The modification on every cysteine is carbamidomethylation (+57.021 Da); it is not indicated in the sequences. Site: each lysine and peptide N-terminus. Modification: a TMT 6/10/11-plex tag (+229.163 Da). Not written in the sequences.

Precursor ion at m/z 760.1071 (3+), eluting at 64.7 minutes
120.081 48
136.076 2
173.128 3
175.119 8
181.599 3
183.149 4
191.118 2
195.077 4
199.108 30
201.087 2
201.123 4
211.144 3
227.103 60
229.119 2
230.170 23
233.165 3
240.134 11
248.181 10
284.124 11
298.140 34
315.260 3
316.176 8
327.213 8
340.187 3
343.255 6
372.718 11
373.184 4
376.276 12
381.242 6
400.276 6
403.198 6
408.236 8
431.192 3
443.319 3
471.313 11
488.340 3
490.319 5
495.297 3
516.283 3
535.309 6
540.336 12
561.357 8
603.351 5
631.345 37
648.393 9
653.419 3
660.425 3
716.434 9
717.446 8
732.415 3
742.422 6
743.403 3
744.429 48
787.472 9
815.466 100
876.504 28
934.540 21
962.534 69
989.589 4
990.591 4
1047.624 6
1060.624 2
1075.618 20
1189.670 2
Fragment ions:
120.081 → Imm-F
230.170 → intact tag
376.276 → y(1)
490.319 → y(2)
535.309 → b(3)
561.357 → y(3)
648.393 → b(4)
660.425 → y(4)
717.446 → y(5)
876.504 → b(6)
989.589 → b(7)
990.591 → b(7) iso1
1060.624 → b(8)
1189.670 → b(9)
Peptide: GTFLLDLAETSLAGVANK (prob. 99%)
Modified residues: only the fixed ones; Elemental formula: C97[13C]8H174N22[15N]2O31; Calculated mass: 2277.2986 Da; Bond coverage: 11 of 17; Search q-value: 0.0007; Observed mass: 2277.299 Da; Order taken from the database: G1-F3, L5-D6, T10-A13

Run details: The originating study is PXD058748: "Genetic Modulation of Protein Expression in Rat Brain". Taxonomy: Rattus norvegicus. Conditions of this sample: material: whole brain. For digestion, trypsin was used. Fragment spectra were generated by HCD and measured on Orbitrap Fusion.